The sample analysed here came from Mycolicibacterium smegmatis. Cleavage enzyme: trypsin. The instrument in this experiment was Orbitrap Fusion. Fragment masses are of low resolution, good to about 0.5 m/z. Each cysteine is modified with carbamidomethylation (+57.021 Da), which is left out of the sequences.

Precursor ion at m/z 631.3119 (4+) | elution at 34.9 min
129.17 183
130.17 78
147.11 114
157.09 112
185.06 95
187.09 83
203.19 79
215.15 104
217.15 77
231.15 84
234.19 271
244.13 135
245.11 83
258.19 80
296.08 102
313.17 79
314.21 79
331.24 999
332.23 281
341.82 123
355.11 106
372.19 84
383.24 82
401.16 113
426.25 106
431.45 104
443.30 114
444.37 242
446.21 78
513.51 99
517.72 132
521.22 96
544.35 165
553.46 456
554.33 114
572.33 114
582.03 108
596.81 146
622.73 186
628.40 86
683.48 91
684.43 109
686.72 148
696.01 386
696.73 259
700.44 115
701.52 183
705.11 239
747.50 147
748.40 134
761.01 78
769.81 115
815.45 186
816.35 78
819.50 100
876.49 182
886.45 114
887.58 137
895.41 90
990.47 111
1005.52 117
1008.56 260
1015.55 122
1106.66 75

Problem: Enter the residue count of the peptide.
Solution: The peptide is 22 residues long.

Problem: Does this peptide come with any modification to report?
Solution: Modifications to report: none.

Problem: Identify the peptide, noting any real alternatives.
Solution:
1. ELEKHEIEPSESVEADQQIPSK (0.99)

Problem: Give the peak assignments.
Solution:
129.17 → y1-18
147.11 → y1
215.15 → a2
217.15 → y2-17
234.19 → y2
313.17 → y3-18
331.24 → y3
372.19 → b3
444.37 → y4
553.46 → b9^2
572.33 → y5
596.81 → b10^2
696.01 → b12-18^2
700.44 → y6
705.11 → b12^2
761.01 → y20^3
815.45 → y7
816.35 → y7 M+1
886.45 → y8
1008.56 → b8
1015.55 → y9